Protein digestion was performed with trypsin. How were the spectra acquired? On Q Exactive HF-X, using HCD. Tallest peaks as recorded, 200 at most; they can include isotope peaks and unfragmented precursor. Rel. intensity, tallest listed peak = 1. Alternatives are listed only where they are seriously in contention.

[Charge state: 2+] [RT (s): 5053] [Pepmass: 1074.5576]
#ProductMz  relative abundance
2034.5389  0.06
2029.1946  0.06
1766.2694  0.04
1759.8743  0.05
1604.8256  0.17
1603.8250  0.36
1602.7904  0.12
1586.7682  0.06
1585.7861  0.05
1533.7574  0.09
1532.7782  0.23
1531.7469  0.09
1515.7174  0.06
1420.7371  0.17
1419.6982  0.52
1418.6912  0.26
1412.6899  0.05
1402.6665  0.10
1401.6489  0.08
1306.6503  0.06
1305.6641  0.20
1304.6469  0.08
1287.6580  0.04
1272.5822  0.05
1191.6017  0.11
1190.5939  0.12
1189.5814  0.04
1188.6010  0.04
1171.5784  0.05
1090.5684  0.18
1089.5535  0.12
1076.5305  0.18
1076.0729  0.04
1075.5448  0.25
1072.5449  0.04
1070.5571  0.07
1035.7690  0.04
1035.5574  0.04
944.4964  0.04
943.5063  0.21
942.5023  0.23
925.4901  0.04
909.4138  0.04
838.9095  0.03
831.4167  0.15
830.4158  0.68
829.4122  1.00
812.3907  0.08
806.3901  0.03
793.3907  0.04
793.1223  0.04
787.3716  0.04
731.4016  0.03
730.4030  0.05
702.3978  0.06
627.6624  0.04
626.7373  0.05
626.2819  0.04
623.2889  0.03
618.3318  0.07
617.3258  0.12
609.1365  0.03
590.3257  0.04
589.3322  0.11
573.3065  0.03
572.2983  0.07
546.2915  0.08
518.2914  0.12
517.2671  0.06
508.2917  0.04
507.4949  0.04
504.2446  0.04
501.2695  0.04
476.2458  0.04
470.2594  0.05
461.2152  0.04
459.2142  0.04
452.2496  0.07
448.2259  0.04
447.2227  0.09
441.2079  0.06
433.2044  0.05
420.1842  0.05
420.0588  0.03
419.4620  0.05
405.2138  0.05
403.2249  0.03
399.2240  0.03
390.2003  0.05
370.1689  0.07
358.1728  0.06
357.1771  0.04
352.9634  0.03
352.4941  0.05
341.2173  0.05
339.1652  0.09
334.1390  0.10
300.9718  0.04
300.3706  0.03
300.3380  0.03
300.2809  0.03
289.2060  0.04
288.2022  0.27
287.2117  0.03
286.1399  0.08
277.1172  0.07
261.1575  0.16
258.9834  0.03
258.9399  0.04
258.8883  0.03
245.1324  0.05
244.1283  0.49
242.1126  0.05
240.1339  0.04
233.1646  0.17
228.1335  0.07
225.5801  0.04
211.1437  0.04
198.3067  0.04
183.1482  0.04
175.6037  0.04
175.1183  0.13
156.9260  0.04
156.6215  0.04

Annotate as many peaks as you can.
ion	m/z
y1 +R	175.1183
y2 +L	288.2022
y3 +D	403.2249
y4 +N	517.2671
y7 +PSQ	829.4122
y8 +L	942.5023
y9 +F	1089.5535
y10 +T	1190.5939
y11 +N	1304.6469
y12 +N	1418.6912
y14 +AI	1602.7904
y17^2+ +EGV	944.4964
b2 +LF	261.1575
b3 +E	390.2003
b4 +G	447.2227
b5 +V	546.2915
b6 +A	617.3258
b7 +I	730.4030
y7-17	812.3907
y8-17	925.4901
y9-17	1072.5449
y12-17	1401.6489
y14-17	1585.7861
y14-17^2+	793.3907
b11-18	1188.6010
b11-17	1189.5814
a2	233.1646
a5	518.2914
a6	589.3322
internal GVA	228.1335
internal EGV	286.1399
internal FEG	334.1390
internal GVAI	341.2173
internal EGVA	357.1771
internal FEGV	433.2044
internal NTFL	476.2458
y2 isotope	289.2060
b4 isotope	448.2259
b6 isotope	618.3318
b7 isotope	731.4016
y7 isotope	830.4158
y7 2nd isotope	831.4167
y8 isotope	943.5063
y10 isotope	1191.6017

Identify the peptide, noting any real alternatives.
LFEGVAINNTFLPSQNDLR
Conf.: secure

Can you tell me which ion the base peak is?
What appears at m/z 829.4122 is y7, namely the last 7 residues (PSQNDLR), charge 1+.